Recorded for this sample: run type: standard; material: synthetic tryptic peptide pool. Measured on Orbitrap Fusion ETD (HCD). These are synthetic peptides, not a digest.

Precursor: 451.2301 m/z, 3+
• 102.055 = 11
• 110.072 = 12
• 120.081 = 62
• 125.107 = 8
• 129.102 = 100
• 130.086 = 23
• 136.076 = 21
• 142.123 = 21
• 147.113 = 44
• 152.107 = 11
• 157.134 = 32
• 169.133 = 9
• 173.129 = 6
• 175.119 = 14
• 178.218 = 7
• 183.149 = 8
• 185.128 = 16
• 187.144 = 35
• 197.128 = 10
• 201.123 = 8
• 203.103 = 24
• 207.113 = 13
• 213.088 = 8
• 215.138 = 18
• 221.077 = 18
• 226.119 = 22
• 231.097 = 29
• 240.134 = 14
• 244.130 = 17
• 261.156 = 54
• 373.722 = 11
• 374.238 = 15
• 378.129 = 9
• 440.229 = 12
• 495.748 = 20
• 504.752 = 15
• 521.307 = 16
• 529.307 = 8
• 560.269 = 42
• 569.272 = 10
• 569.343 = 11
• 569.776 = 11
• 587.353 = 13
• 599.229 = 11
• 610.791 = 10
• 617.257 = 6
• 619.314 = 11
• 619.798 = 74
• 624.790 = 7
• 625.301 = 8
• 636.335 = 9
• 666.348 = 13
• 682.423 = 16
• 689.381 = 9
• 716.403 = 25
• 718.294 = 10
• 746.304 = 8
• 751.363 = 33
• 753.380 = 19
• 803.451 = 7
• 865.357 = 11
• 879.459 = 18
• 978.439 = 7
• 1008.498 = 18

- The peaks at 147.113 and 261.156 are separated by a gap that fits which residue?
  Peak-to-peak difference 114.043; matches asparagine (N), residue mass 114.043.

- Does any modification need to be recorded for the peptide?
  None.

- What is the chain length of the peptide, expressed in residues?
  11 residues.

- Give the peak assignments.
  147.11 y1 +K, 261.16 y2 +N, 374.24 y3 +I, 521.31 y4 +F, 636.34 y5 +D, 751.36 y6 +D, 879.46 y7 +K, 440.23 y7 2+, 1008.50 y8 +E, 504.75 y8 2+, 569.27 y9 2+ +E, 619.80 y10 2+ +T, 215.14 b2 +LT, 978.44 b8, 129.10 y1-H2O, 130.09 y1-NH3, 244.13 y2-NH3, 619.31 y5-NH3, 495.75 y8-H2O 2+, 560.27 y9-H2O 2+, 610.79 y10-H2O 2+, 197.13 b2-H2O, 187.14 a2, 203.10 TE-CO internal, 213.09 TE-H2O internal, 231.10 TE internal, 378.13 DDF internal, 102.06 imm E, 120.08 imm F, 569.78 y9 2+ isotope

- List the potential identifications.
  LTEEKDDFINK
Match confidence: very high

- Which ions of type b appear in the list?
  b2 and b8.

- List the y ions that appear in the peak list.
  y1, y2, y3, y4, y5, y6, y7, y8, y9 and y10.